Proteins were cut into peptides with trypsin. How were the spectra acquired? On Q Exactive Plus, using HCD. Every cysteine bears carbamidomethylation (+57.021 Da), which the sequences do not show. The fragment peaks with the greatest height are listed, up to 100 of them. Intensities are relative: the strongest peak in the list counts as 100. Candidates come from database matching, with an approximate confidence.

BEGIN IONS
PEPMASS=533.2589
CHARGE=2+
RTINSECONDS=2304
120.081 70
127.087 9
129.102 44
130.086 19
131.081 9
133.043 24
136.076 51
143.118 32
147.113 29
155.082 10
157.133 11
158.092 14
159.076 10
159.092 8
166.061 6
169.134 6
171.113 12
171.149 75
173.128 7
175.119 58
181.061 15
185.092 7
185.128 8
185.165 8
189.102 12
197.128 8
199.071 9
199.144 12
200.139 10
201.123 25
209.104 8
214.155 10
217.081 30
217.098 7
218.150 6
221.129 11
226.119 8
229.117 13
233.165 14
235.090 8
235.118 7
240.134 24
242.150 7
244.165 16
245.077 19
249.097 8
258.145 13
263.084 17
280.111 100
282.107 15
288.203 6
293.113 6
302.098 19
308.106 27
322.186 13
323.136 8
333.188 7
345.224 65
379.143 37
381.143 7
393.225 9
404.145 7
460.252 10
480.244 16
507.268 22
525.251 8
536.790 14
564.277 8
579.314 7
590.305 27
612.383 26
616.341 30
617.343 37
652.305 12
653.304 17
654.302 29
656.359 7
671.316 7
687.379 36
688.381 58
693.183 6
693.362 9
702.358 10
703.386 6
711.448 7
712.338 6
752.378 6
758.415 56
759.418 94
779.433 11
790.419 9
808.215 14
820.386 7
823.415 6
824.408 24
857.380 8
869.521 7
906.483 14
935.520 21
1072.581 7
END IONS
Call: CFAAGVDGLR, 0.99
Mods: only the fixed ones; Error: -3.8 ppm; Neutral mass: 1064.503 Da
What each peak is:
mz,ion
175.119,y1
288.203,y2
345.224,y3
460.252,y4
616.341,y6
687.379,y7
758.415,y8
308.106,b2
379.143,b3
158.092,y1-NH3
133.043,a1
280.111,a2
120.081,imm(F)